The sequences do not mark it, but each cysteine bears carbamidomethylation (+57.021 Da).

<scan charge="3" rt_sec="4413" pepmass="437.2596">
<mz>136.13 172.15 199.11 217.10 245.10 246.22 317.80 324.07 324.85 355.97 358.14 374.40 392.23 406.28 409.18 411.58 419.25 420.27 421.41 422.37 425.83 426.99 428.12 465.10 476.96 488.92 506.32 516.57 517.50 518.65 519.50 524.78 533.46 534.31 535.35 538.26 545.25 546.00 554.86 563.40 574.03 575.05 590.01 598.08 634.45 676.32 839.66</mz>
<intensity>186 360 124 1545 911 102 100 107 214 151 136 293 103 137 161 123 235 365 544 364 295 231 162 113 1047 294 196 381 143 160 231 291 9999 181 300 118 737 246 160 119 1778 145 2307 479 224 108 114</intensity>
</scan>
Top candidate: MILLQLNHISK
P(correct): 0.99
Calculated monoisotopic mass: 1308.7588 Da; Intensity explained: 60%; Bond coverage: 4 of 10; Taxon: Staphylococcus aureus
Identified fragments:
mz,ion
533.46,y9^2
590.01,y10^2
217.10,a2 or y2-NH3
476.96,y8^2
245.10,b2
420.27,y7^2

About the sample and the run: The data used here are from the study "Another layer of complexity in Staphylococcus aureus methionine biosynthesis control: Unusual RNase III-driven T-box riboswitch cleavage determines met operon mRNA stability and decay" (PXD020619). Sample organism: Staphylococcus aureus subsp. aureus str. Newman. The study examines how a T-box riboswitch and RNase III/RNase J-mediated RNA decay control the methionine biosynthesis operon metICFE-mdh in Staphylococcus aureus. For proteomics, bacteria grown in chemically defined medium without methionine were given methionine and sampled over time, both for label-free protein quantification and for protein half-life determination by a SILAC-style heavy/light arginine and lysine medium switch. Sample details: strain: Newman; material: cells; medium: chemically defined medium without methionine; treatment: methionine addition after methionine deprivation; dose: 10 mM methionine; time: 240 min after methionine addition; method: Orbitrap Elite, label-free. Enzymatic digestion was performed using trypsin. Tandem mass spectra were obtained by CID. MS2 resolution: low (0.5 m/z tolerance).